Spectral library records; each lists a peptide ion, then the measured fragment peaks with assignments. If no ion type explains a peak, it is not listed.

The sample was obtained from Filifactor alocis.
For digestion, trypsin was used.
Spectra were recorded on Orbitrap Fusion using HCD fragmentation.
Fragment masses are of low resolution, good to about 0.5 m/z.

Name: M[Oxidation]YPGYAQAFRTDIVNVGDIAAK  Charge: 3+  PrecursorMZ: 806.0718
147.15 , 0.033 [y1]
218.19 , 0.020 [y2]
283.06 , 0.398 [a2]
289.18 , 0.043 [y3]
311.02 , 0.060 [b2]
402.29 , 0.040 [y4]
574.29 , 0.027 [y6]
702.75 , 0.291 [y20^3]
787.50 , 0.083 [y8]
795.46 , 0.065 [y15^2]
859.66 , 0.061 [y16^2]
895.13 , 0.114 [y17^2]
976.56 , 0.063 [y18^2]
1005.08 , 0.135 [y19^2]
1053.68 , 1.000 [y20^2]
Estimated probability: 0.99

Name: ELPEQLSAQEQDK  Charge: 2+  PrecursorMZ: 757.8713
146.97 , 0.052 [y1]
215.13 , 0.209 [a2]
224.99 , 0.061 [b2-H2O]
243.20 , 0.081 [b2]
262.15 , 0.056 [y2]
373.04 , 0.023 [y3-NH3]
390.14 , 0.039 [y3]
519.28 , 0.049 [y4]
523.71 , 0.048 [y9^2]
579.22 , 0.073 [b5-H2O]
636.86 , 1.000 [y11^2]
647.17 , 0.086 [y5]
648.19 , 0.026 [y5 isotope]
692.21 , 0.025 [b6-H2O]
718.29 , 0.138 [y6]
719.35 , 0.048 [y6 isotope]
787.32 , 0.025 [y7-H2O]
805.26 , 0.664 [y7]
806.34 , 0.161 [y7 isotope]
918.31 , 0.302 [y8]
919.24 , 0.092 [y8 isotope]
1029.37 , 0.093 [y9-NH3]
1030.39 , 0.046 [y9-NH3 isotope]
1046.41 , 0.250 [y9]
1047.48 , 0.076 [y9 isotope]
1175.43 , 0.075 [y10]
1272.42 , 0.216 [y11]
1273.50 , 0.119 [y11 isotope]
Estimated probability: 0.99

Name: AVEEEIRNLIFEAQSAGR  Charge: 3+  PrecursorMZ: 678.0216
143.07 , 0.307 [a2]
171.05 , 0.184 [b2]
390.18 , 0.252 [y4]
429.10 , 0.099 [b4]
471.42 , 0.173 [b8^2]
518.30 , 0.168 [y5]
527.82 , 0.143 [b9^2]
584.39 , 0.094 [b10^2]
589.18 , 0.402 [y6]
718.35 , 0.335 [y7]
719.41 , 0.106 [y7 isotope]
802.57 , 0.114 [y14^2]
827.48 , 0.137 [b7]
865.37 , 1.000 [y8]
866.32 , 0.540 [y8 isotope]
931.73 , 0.495 [y16^2]
941.53 , 0.326 [b8]
942.65 , 0.114 [b8 isotope]
978.40 , 0.090 [y9]
1054.35 , 0.466 [b9]
1055.39 , 0.260 [b9 isotope]
1167.49 , 0.391 [b10]
1168.53 , 0.112 [b10 isotope]
Estimated probability: 0.99

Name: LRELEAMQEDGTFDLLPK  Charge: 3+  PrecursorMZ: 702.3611
147.17 , 0.123 [y1]
242.11 , 0.136 [a2]
244.13 , 0.761 [y2]
357.12 , 0.315 [y3]
512.17 , 0.138 [b4]
585.38 , 0.228 [y5]
641.36 , 0.606 [b5]
642.19 , 0.225 [b5 isotope]
712.39 , 0.989 [b6]
713.35 , 0.281 [b6 isotope]
732.30 , 0.307 [y6]
733.48 , 0.167 [y6 isotope]
797.61 , 0.253 [y14^2]
818.50 , 0.145 [b14^2]
843.40 , 1.000 [b7]
844.43 , 0.341 [b7 isotope]
890.38 , 0.308 [y8]
971.43 , 0.283 [b8]
1005.45 , 0.560 [y9]
1006.38 , 0.176 [y9 isotope]
1134.51 , 0.453 [y10]
1135.49 , 0.131 [y10 isotope]
Estimated probability: 0.99